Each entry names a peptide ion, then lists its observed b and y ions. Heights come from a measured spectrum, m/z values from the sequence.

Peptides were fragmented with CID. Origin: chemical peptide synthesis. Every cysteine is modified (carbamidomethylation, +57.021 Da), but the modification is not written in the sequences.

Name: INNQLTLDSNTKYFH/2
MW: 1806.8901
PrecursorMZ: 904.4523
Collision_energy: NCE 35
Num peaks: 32
303.1452 11 y2
342.1772 3 b3
466.2085 24 y3
470.2358 22 b4
506.2302 1 y8^2+
583.3198 13 b5
594.3035 15 y4
613.2960 1 y10^2+
684.3675 8 b6
695.3511 14 y5
733.8674 10 y12^2+
753.3834 5 b13^2+
790.8888 57 y13^2+
797.4516 8 b7
809.3940 15 y6
826.9175 3 b14^2+
847.9103 38 y14^2+
896.4261 44 y7
912.4785 5 b8
999.5106 2 b9
1011.4531 81 y8
1113.5535 3 b10
1124.5371 54 y9
1214.6012 6 b11
1225.5848 100 y10
1338.6688 35 y11
1342.6962 7 b12
1466.7274 3 y12
1505.7594 15 b13
1580.7704 2 y13
1652.8279 51 b14
1694.8132 1 y14

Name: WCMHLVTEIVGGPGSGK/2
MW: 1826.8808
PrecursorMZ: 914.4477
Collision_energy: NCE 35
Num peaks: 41
291.1663 3 y3
347.1172 10 b2
348.1878 3 y4
386.2216 1 y9^2+
445.2405 15 y5
478.1577 5 b3
501.2667 1 y11^2+
502.2620 17 y6
529.2333 1 b8^2+
559.2834 53 y7
607.3430 1 y13^2+
615.2166 15 b4
635.3096 1 b10^2+
658.3519 35 y8
675.8724 19 y14^2+
692.3311 1 b12^2+
728.3007 53 b5
741.3927 13 y15^2+
769.3682 3 b14^2+
771.4359 33 y9
812.8842 5 b15^2+
821.4080 18 y16^2+
827.3691 62 b6
841.3949 7 b16^2+
900.4785 22 y10
928.4168 11 b7
1001.5262 95 y11
1057.4594 28 b8
1100.5946 100 y12
1170.5435 36 b9
1213.6787 61 y13
1269.6118 58 b10
1326.6333 18 b11
1350.7375 33 y14
1383.6548 19 b12
1480.7075 2 b13
1481.7781 21 y15
1537.7290 4 b14
1624.7610 4 b15
1641.8087 1 y16
1681.7825 2 b16

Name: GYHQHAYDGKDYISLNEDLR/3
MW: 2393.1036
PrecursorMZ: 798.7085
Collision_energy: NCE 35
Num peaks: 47
243.6084 3 b4^2+
288.2030 41 y2
312.1379 4 b5^2+
323.6614 3 y5^2+
358.1510 7 b3
380.2034 1 y6^2+
403.2299 7 y3
429.1881 5 b7^2+
480.2614 2 y8^2+
486.2096 17 b4
486.7016 17 b8^2+
515.2123 3 b9^2+
532.2725 11 y4
579.2598 12 b10^2+
623.2685 10 b5
636.7733 18 b11^2+
646.3155 29 y5
683.3541 24 y11^2+
694.3056 20 b6
711.8648 47 y12^2+
718.3049 32 b12^2+
759.3995 27 y6
769.3783 24 y13^2+
774.8469 71 b13^2+
818.3630 14 b14^2+
846.4316 78 y7
850.9099 9 y14^2+
857.3689 16 b7
874.9050 9 b15^2+
886.4285 15 y15^2+
931.9265 4 b16^2+
954.9579 17 y16^2+
959.5156 25 y8
972.3959 54 b8
996.4478 9 b17^2+
1018.9872 6 y17^2+
1029.4174 9 b9
1053.9612 100 b18^2+
1122.5790 20 y9
1157.5123 6 b10
1237.6060 17 y10
1272.5392 6 b11
1365.7009 1 y11
1422.7223 6 y12
1537.7493 1 y13
1548.6866 1 b13
1700.8126 1 y14

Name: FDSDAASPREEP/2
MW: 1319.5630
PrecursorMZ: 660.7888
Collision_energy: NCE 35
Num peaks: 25
245.1132 9 y2
263.1026 7 b2
350.1347 3 b3
374.1558 4 y3
393.1931 1 y7^2+
465.1616 12 b4
474.2145 3 b9^2+
486.2251 4 y9^2+
530.2569 15 y4
536.1987 36 b5
538.7358 8 b10^2+
587.2546 12 y11^2+
603.2571 76 b11^2+
607.2358 48 b6
627.3097 100 y5
694.2679 24 b7
714.3417 93 y6
785.3788 70 y7
791.3206 5 b8
856.4159 16 y8
947.4218 4 b9
971.4429 11 y9
1058.4749 17 y10
1076.4644 10 b10
1205.5070 47 b11

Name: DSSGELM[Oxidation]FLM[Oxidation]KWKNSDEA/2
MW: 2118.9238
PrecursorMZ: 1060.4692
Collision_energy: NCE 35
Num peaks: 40
334.1245 1 y3
347.1198 1 b4
421.1565 1 y4
476.1623 4 b5
535.1995 7 y5
589.2464 6 b6
619.2977 2 y10^2+
636.2859 2 b11^2+
663.2944 32 y6
729.3256 2 b12^2+
736.2818 6 b7
766.3496 3 y12^2+
793.3731 5 b13^2+
822.8917 17 y13^2+
849.3737 25 y7
850.3945 34 b14^2+
883.3502 14 b8
887.4130 11 y14^2+
893.9106 21 b15^2+
915.9237 10 y15^2+
951.4241 100 b16^2+
959.4397 18 y16^2+
977.4687 23 y8
996.4343 97 b9
1002.9557 88 y17^2+
1015.9453 47 b17^2+
1124.5040 16 y9
1143.4697 11 b10
1237.5881 13 y10
1271.5647 7 b11
1384.6566 11 y11
1457.6439 24 b12
1531.6920 3 y12
1585.7389 17 b13
1644.7760 1 y13
1699.7819 1 b14
1773.8186 1 y14
1786.8138 1 b15
1830.8401 1 y15
1901.8408 1 b16

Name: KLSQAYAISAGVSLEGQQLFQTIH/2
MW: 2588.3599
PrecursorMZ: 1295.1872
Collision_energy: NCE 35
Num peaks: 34
370.2085 2 y3
457.2769 3 b4
498.2671 7 y4
528.3140 9 b5
595.3324 1 b12^2+
645.3355 20 y5
691.3774 20 b6
695.3904 1 b14^2+
750.3963 1 y13^2+
758.4196 14 y6
762.4145 31 b7
788.4225 2 b16^2+
814.4255 4 y15^2+
852.4518 3 b17^2+
875.4985 100 b8
886.4781 11 y7
914.4836 4 y17^2+
916.4811 7 b18^2+
950.0021 1 y18^2+
962.5306 26 b9
973.0231 3 b19^2+
1014.5367 6 y8
1031.5338 8 y19^2+
1033.5676 50 b10
1046.5573 4 b20^2+
1071.5582 70 y9
1090.5891 15 b11
1110.5865 1 b21^2+
1161.1105 4 b22^2+
1174.5977 2 y22^2+
1189.6576 91 b12
1200.6007 45 y10
1217.6525 12 b23^2+
1276.6896 11 b13

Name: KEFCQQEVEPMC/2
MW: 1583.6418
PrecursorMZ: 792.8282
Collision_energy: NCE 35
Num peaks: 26
258.1448 1 b2
310.0890 12 y2
405.2133 1 b3
407.1417 67 y3
411.1842 1 b6^2+
475.7055 1 b7^2+
525.2397 1 b8^2+
536.1843 14 y4
565.2439 2 b4
589.7610 1 b9^2+
635.2527 2 y5
638.2874 4 b10^2+
693.3025 2 b5
703.8076 9 b11^2+
764.2953 3 y6
821.3610 5 b6
892.3539 3 y7
950.4036 6 b7
1020.4125 2 y8
1049.4720 35 b8
1178.5146 100 b9
1180.4431 29 y9
1275.5674 1 b10
1327.5116 1 y10
1406.6079 7 b11
1456.5542 1 y11

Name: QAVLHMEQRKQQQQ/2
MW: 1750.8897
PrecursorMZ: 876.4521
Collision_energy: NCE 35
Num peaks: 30
275.1350 1 y2
299.1714 5 b3
412.2554 6 b4
469.2317 2 b8^2+
472.2570 3 y7^2+
531.2521 17 y4
536.7783 2 y8^2+
549.3143 9 b5
602.2986 24 y9^2+
611.3297 3 b10^2+
659.3471 46 y5
670.8281 24 y10^2+
675.3589 9 b11^2+
680.3549 14 b6
727.3701 71 y11^2+
739.3882 20 b12^2+
776.9043 15 y12^2+
803.4175 100 b13^2+
809.3975 14 b7
812.4229 80 y13^2+
815.4482 19 y6
943.5068 30 y7
1072.5494 34 y8
1093.5571 7 b9
1203.5898 59 y9
1221.6521 22 b10
1340.6488 24 y10
1349.7107 12 b11
1453.7329 9 y11
1477.7693 7 b12

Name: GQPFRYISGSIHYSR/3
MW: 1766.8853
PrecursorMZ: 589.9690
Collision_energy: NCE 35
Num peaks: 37
175.1190 1 y1
186.0873 2 b2
213.1108 1 y3^2+
262.1510 1 y2
281.6403 3 y4^2+
283.1401 1 b3
293.6584 1 b5^2+
338.1823 1 y5^2+
375.1901 1 b6^2+
381.6983 1 y6^2+
410.2090 2 y7^2+
425.2143 6 y3
430.2085 1 b4
431.7321 2 b7^2+
453.7250 3 y8^2+
475.2481 1 b8^2+
510.2671 1 y9^2+
547.2749 3 b10^2+
562.2732 9 y4
669.8493 1 y11^2+
672.3464 4 b12^2+
675.3573 1 y5
743.3835 1 y12^2+
749.3729 1 b6
753.8781 1 b13^2+
762.3893 1 y6
791.9099 100 y13^2+
797.3940 1 b14^2+
819.4108 2 y7
862.4570 2 b7
906.4428 5 y8
949.4890 1 b8
1006.5105 1 b9
1019.5269 1 y9
1093.5425 1 b10
1182.5902 1 y10
1206.6266 1 b11

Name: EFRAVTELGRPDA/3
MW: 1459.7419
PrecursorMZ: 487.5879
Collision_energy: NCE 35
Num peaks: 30
205.0819 1 y2
217.1133 1 b3^2+
252.6319 1 b4^2+
258.1323 1 y5^2+
277.1183 1 b2
302.1347 8 y3
302.1661 8 b5^2+
314.6743 21 y6^2+
352.6899 3 b6^2+
379.1956 5 y7^2+
417.2112 9 b7^2+
429.7194 20 y8^2+
458.2358 12 y4
473.7533 22 b8^2+
479.2536 8 y9^2+
502.2640 1 b9^2+
504.2565 1 b4
514.7722 1 y10^2+
515.2573 100 y5
580.3146 8 b10^2+
592.8228 2 y11^2+
603.3250 5 b5
628.3413 21 y6
666.3569 2 y12^2+
686.3544 13 b12^2+
704.3726 3 b6
757.3839 6 y7
833.4152 7 b7
858.4316 1 y8
946.4993 1 b8

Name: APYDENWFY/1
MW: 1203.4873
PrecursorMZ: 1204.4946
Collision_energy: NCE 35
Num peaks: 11
447.1874 14 b4
515.2289 2 y3
576.2300 21 b5
629.2719 4 y4
690.2729 37 b6
758.3144 2 y5
873.3414 3 y6
876.3522 100 b7
1023.4207 92 b8
1036.4047 4 y7
1133.4574 10 y8

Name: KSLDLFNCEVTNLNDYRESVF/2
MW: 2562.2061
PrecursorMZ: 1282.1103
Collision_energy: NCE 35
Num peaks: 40
444.2453 8 b4
481.2293 1 y4
557.3293 4 b5
637.3304 10 y5
654.3187 2 b11^2+
679.3228 1 y11^2+
704.3978 8 b6
711.3401 1 b12^2+
793.3783 2 y13^2+
800.3937 86 y6
818.4407 6 b7
873.3936 1 y14^2+
882.4171 2 b15^2+
915.4207 16 y7
930.4150 2 y15^2+
978.4713 6 b8
1029.4636 31 y8
1041.9993 10 b17^2+
1060.4913 3 y17^2+
1106.5206 9 b18^2+
1107.5139 16 b9
1118.0048 13 y18^2+
1142.5476 25 y9
1150.0366 17 b19^2+
1174.5468 12 y19^2+
1199.5708 100 b20^2+
1206.5823 27 b10
1218.0629 25 y20^2+
1256.5906 25 y10
1307.6300 6 b11
1357.6383 50 y11
1421.6730 9 b12
1456.7067 23 y12
1534.7570 12 b13
1585.7493 12 y13
1648.7999 10 b14
1745.7799 20 y14
1763.8269 50 b15
1859.8229 21 y15
1926.8903 4 b16